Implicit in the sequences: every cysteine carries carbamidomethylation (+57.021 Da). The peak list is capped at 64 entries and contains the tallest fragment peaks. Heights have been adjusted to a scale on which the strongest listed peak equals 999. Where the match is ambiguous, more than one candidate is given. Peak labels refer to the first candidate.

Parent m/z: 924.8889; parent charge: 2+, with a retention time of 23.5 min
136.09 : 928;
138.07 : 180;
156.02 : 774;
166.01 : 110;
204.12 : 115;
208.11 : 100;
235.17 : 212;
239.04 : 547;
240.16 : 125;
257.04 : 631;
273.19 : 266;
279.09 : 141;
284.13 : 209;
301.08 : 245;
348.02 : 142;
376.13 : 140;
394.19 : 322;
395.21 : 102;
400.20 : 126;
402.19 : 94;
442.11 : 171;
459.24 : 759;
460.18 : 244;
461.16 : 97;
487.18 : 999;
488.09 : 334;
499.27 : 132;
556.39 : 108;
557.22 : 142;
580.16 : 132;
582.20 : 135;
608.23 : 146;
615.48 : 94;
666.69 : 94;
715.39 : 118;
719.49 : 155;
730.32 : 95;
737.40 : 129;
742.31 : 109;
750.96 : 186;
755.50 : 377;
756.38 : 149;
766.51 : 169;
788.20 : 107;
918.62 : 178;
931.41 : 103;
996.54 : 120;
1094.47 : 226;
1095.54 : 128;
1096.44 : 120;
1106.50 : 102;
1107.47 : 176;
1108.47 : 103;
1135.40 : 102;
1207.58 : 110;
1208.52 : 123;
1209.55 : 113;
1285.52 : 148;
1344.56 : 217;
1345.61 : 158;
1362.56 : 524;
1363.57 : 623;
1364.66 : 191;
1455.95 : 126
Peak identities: 156.02 is y1, 257.04 is y2, 394.19 is y3, 557.22 is y4, 755.50 is y6, 918.62 is y7, 1362.56 is y11, 487.18 is b4, 715.39 is b6, 931.41 is b8, 1094.47 is b9, 138.07 is y1-H2O, 239.04 is y2-H2O, 376.13 is y3-H2O, 737.40 is y6-H2O, 1344.56 is y11-H2O, 459.24 is a4, 556.39 is a5, 136.09 is Imm-Y, 395.21 is y3 13C, 488.09 is b4 13C, 756.38 is y6 13C, 1095.54 is b9 13C, 1345.61 is y11-H2O 13C
Top hit: DAYHPMSEYPTYHTH
Estimated confidence: high, 99%
Modifications: none | Formula: C83H109N21O26S | Mass error: +3.2 ppm | Bonds covered: 8 of 14 | Protein match: Mucin 1 (Muc1, A0A8B6PI35) | Residues: 103-117 | Measured neutral mass: 1847.763 Da | Specificity: one end was not made by the enzyme

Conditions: Taxon: Sus scrofa domesticus. Conditions of this sample: strain: Yorkshire; material: seminal plasma extracellular vesicles; extract: ultracentrifugation-isolated vesicles, urea lysis, FASP trypsin digest. Proteolysis was carried out with trypsin. How were the spectra acquired? On Orbitrap Fusion, using HCD. The fragment scans are low resolution (about ±0.5 m/z).